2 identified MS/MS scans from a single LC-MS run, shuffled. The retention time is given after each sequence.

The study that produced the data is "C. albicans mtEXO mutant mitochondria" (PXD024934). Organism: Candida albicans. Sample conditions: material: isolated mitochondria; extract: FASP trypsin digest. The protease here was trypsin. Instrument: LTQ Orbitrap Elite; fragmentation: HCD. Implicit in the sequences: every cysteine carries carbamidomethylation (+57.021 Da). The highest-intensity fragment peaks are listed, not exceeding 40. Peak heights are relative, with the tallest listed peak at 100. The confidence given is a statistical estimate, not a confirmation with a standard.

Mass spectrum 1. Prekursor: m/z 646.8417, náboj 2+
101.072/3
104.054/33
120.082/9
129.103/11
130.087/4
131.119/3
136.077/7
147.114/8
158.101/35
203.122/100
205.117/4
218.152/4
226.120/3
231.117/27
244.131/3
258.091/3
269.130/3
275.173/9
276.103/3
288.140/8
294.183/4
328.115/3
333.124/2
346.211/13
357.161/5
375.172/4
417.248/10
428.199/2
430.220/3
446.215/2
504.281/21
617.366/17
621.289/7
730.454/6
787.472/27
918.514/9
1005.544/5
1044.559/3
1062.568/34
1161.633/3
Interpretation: MVGSMGLLSAAGAK (99%)
Peak assignments:
101.072/3 ?
104.054/33 immonium M
120.082/9 ?
129.103/11 y1-H2O+
130.087/4 y1-NH3+
131.119/3 ?
136.077/7 ?
147.114/8 y1+
158.101/35 ?
203.122/100 a2+
205.117/4 ?
218.152/4 y2+
226.120/3 VGS-H2O internal
231.117/27 b2+
244.131/3 VGS internal
258.091/3 GSM-H2O internal
269.130/3 ?
275.173/9 y3+
276.103/3 GSM internal
288.140/8 b3+
294.183/4 ?
328.115/3 ?
333.124/2 GSMG internal
346.211/13 y4+
357.161/5 b4-H2O+
375.172/4 b4+
417.248/10 y5+
428.199/2 ?
430.220/3 ?
446.215/2 ?
504.281/21 y6+
617.366/17 y7+
621.289/7 ?
730.454/6 y8+
787.472/27 y9+
918.514/9 y10+
1005.544/5 y11+
1044.559/3 y12-H2O+
1062.568/34 y12+
1161.633/3 y13+
Eluted at 86.2 min

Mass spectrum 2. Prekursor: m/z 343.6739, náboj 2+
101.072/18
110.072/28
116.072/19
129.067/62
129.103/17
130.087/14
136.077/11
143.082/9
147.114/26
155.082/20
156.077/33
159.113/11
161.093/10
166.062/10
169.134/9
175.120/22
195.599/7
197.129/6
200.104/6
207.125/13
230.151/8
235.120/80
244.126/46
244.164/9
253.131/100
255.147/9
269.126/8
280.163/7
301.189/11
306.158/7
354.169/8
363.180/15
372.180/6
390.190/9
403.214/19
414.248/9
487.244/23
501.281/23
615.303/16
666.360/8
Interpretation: AGAPHPH (99%)
Peak assignments:
101.072/18 a2+
110.072/28 immonium H
116.072/19 ?
129.067/62 b2+
129.103/17 ?
130.087/14 ?
136.077/11 ?
143.082/9 ?
147.114/26 ?
155.082/20 ?
156.077/33 y1+
159.113/11 ?
161.093/10 ?
166.062/10 ?
169.134/9 ?
175.120/22 ?
195.599/7 ?
197.129/6 ?
200.104/6 b3+
207.125/13 ?
230.151/8 ?
235.120/80 y2-H2O+
244.126/46 y4++
244.164/9 ?
253.131/100 y2+
255.147/9 ?
269.126/8 ?
280.163/7 ?
301.189/11 ?
306.158/7 APH internal
354.169/8 ?
363.180/15 GAPH internal
372.180/6 y3-H2O+
390.190/9 y3+
403.214/19 APHP internal
414.248/9 ?
487.244/23 y4+
501.281/23 ?
615.303/16 y6+
666.360/8 ?
Eluted at 16.1 min